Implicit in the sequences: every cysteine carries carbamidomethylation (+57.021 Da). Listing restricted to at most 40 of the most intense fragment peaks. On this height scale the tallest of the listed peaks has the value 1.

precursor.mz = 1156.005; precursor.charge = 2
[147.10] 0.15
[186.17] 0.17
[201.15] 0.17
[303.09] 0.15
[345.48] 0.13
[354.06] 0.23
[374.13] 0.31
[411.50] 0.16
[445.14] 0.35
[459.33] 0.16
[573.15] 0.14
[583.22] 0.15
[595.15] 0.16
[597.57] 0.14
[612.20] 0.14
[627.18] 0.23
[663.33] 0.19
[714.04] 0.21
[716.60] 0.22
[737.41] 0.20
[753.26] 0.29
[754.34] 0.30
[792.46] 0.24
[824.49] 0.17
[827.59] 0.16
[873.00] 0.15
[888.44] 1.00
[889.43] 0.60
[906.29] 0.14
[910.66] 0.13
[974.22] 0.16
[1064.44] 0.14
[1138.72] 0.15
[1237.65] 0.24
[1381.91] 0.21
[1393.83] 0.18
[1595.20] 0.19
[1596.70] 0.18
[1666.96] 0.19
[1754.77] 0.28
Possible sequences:
#1 NVCAISASN[Deamidated]GVFSDPCYGTYK, strong, 95%
Formula: C99H147N25O35S2
Bond coverage: 9 of 20
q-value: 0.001
Protein: Si:dkeyp-46h3.2 (si:dkeyp-46h3.2, A3KQ79)
Position in protein: 199-219
Protein's organism: Danio rerio
Precursor neutral mass: 2309.995 Da
Order not fixed by the main ion series: N1-C3, I5-S6, S8-N9, G10-V11, F12-D14, P15-G18, T19-Y20
Assignments: 888.44: y7+; 889.43: y7+ 13C; 445.14: b4+; 374.13: b3+; 1237.65: y10+; 627.18: b6-H2O+; 716.60: b7+; 1666.96: y15+; 1393.83: y12+; 186.17: a2+; 411.50: y3+; 147.10: y1+

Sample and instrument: The sample was taken from Danio rerio. Sample details: material: extracellular vesicles. The peptides result from digestion with trypsin. Fragmentation by HCD; spectra measured on LTQ Orbitrap. Fragment tolerance: 0.5 m/z.